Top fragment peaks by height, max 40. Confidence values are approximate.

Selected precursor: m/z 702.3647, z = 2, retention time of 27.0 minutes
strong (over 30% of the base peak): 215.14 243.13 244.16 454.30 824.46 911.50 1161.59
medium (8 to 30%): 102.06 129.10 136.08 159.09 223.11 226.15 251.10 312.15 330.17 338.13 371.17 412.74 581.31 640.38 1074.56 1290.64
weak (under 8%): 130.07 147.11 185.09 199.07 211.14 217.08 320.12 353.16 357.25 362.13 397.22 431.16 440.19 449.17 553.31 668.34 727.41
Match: IESYSPSWPLPK - 99%
Share of listed intensity explained: 95% | Bond coverage: 11 of 11 | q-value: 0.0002 | Neutral mass: 1402.715 Da
Labelled peaks: {"102.06": "immonium E", "129.10": "y1-H2O+", "136.08": "immonium Y", "147.11": "y1+", "159.09": "immonium W", "185.09": "int(SP)", "199.07": "int(ES-H2O)", "211.14": "int(PL)", "215.14": "a2+", "217.08": "int(ES)", "223.11": "int(SY-CO)", "226.15": "y2-H2O+", "243.13": "b2+", "244.16": "y2+", "251.10": "int(SY)", "312.15": "b3-H2O+", "320.12": "int(SYS-H2O)", "330.17": "b3+", "338.13": "int(SYS)", "353.16": "int(PSW-H2O)", "357.25": "y3+", "371.17": "int(PSW)", "397.22": "int(WPL)", "412.74": "y7++", "454.30": "y4+", "581.31": "int(PSWPL)", "640.38": "y5+", "727.41": "y6+", "824.46": "y7+", "911.50": "y8+", "1074.56": "y9+", "1161.59": "y10+", "1290.64": "y11+"}

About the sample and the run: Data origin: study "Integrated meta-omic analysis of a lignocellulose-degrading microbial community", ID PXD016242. Conditions of this sample: organism: SEM1b microbial consortium (Ruminiclostridium thermocellum, Coprothermobacter proteolyticus, Methanothermobacter thermautotrophicus and others); material: cells from culture; medium: spruce cellulose medium; time: 18 h. Digested with trypsin. Instrument = Q Exactive; fragmentation = HCD.